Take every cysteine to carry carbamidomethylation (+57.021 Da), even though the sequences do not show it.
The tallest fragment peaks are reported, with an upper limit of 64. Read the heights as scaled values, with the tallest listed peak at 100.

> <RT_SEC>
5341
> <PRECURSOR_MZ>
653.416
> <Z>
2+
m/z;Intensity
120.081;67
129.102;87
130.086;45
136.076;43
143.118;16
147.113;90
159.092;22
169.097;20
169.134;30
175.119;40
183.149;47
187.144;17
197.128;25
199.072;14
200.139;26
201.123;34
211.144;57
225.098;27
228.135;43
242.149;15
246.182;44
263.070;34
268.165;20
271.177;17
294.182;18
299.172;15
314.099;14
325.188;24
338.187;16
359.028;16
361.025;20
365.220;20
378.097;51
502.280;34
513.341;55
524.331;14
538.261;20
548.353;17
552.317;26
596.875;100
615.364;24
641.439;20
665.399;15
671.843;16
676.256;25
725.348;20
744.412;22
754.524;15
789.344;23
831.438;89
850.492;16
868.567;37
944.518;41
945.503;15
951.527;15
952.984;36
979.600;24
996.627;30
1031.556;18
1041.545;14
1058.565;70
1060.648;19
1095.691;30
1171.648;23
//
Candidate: LPVQNLKPAVVK
How sure: almost certain, 99%
Calculated mass: 1304.8180 Da; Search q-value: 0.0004; Precursor neutral mass: 1304.817 Da; Order not shown by the fragments: P8-V10
Explained peaks: y1-H2O at 129.102, y1-NH3 at 130.086, y1 at 147.113, a2 at 183.149, b2 at 211.144, y2 at 246.182, internal PAV at 268.165, internal PVQ at 325.188, y5 at 513.341, y10 2+ at 548.353, b5 at 552.317, y11 2+ at 596.875, y6 at 641.439, b6 at 665.399, y7 at 754.524, y8 at 868.567, y9-NH3 at 979.600, y9 at 996.627, b10 at 1060.648, y10 at 1095.691

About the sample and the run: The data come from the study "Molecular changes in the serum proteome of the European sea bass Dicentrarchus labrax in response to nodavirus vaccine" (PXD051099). Species: Dicentrarchus labrax. Experimental condition: material: blood serum. Protease for the digest: trypsin. The data come from Orbitrap Exploris 480.